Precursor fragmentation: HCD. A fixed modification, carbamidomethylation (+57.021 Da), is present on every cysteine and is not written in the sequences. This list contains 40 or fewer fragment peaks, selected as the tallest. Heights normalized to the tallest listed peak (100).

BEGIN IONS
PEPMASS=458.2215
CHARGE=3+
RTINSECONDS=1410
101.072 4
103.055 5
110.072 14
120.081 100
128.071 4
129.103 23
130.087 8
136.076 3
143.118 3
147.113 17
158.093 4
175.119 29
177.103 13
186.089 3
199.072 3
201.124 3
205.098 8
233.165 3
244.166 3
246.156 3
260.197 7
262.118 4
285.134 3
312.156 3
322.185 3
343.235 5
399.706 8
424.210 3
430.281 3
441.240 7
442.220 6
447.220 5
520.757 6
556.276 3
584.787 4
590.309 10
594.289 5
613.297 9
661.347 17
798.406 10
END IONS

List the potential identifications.
- FGGAGGQHACAIAR: secure, 99%

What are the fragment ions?
175.119	y1
246.156	y2
430.281	y4
590.309	y5
661.347	y6
798.406	y7
399.706	y7^2+
520.757	y10^2+
556.276	y11^2+
584.787	y12^2+
613.297	y13^2+
205.098	b2
262.118	b3
158.093	y1-NH3
177.103	a2
186.089	int(GQ)
101.072	imm Q
110.072	imm H
120.081	imm F

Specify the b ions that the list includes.
b2 and b3.

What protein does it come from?
5-oxoprolinase (OPLAH, O14841), residues 488 to 501.